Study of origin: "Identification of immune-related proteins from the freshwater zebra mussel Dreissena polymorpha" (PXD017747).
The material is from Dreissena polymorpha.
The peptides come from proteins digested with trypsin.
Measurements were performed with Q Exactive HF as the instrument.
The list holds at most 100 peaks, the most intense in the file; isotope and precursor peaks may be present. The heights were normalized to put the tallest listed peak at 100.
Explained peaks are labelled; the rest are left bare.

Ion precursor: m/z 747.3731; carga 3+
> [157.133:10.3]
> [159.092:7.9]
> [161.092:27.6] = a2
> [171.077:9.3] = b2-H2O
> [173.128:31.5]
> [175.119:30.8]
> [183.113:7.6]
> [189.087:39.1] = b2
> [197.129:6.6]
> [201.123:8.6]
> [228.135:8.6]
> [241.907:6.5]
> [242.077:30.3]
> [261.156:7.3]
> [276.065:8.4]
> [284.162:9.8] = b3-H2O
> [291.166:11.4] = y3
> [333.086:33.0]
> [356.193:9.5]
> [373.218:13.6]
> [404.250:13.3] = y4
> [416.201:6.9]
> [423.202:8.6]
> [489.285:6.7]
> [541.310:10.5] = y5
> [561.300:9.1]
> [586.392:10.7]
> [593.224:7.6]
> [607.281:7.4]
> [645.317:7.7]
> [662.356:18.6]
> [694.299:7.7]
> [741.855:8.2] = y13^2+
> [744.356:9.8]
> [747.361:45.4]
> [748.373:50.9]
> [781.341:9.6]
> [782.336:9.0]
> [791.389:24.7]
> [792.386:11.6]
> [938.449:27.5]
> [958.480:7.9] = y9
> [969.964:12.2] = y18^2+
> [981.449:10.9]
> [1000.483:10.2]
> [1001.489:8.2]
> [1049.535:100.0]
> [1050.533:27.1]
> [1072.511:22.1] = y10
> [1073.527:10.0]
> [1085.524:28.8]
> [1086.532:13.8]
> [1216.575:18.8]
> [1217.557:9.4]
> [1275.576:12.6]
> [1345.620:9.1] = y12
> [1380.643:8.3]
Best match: TSLNGTLAHC[Carbamidomethyl]INSGC[Carbamidomethyl]LHLGSK
Est. probability: 0.90
Other candidates: nothing close
Molecular formula: C92H154N30O31S2 | Calculated mass: 2239.0838 Da | Explained intensity: 19% | Bond coverage: 9 of 20 | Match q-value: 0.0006 | Protein match: Arginine kinase (DPMN_045310, A0A9D4I1A3) | Protein's organism: Dreissena polymorpha